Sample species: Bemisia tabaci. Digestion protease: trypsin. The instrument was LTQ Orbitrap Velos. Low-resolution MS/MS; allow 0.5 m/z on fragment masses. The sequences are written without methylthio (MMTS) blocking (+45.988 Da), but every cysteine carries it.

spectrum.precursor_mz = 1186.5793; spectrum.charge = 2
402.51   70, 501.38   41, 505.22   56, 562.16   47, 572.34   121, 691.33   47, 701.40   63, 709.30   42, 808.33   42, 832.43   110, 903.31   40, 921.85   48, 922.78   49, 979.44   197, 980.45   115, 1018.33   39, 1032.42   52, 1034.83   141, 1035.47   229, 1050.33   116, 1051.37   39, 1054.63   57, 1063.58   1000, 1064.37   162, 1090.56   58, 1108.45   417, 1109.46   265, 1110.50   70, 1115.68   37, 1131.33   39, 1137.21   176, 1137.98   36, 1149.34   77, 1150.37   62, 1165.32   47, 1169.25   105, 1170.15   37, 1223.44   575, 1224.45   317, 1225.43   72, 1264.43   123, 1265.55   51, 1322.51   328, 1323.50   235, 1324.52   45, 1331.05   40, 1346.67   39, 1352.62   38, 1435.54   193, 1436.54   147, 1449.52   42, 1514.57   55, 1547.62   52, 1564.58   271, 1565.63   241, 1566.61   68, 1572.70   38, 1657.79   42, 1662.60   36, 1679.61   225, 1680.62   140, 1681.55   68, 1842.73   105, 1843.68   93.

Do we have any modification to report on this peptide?
None.

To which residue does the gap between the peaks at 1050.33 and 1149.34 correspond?
gap=99.01; residue=valine (V); residue mass=99.07

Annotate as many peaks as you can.
501.38 (y4+) | 572.34 (y5+ +A) | 701.40 (y6+ +E) | 832.43 (y7+ +M) | 979.44 (y8+ +F) | 1108.45 (y9+ +E) | 1223.44 (y10+ +D) | 1322.51 (y11+ +V) | 1435.54 (y12+ +L) | 1564.58 (y13+ +E) | 1679.61 (y14+ +D) | 1842.73 (y15+ +Y) | 921.85 (y15++) | 1034.83 (y17++ +PE) | 1063.58 (y18++ +G) | 1137.21 (y19++ +F) | 808.33 (b7+) | 1050.33 (b9+ +EL) | 1149.34 (b10+ +V) | 1264.43 (b11+ +D) | 709.30 (y12-H2O++) | 1547.62 (y13-NH3+) | 1662.60 (y14-NH3+) | 1032.42 (b9-H2O+) | 1131.33 (b10-H2O+) | 980.45 (y8+ 13C) | 1051.37 (b9+ 13C) | 1109.46 (y9+ 13C) | 1150.37 (b10+ 13C) | 1224.45 (y10+ 13C) | 1265.55 (b11+ 13C) | 1323.50 (y11+ 13C) | 1436.54 (y12+ 13C) | 1565.63 (y13+ 13C) | 1680.62 (y14+ 13C) | 1843.68 (y15+ 13C)

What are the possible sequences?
{"VFGPEYDELVDEFMEAVVKR": 0.99}

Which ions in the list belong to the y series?
y4, y5, y6, y7, y8, y9, y10, y11, y12, y13, y14, y15, y17, y18 and y19.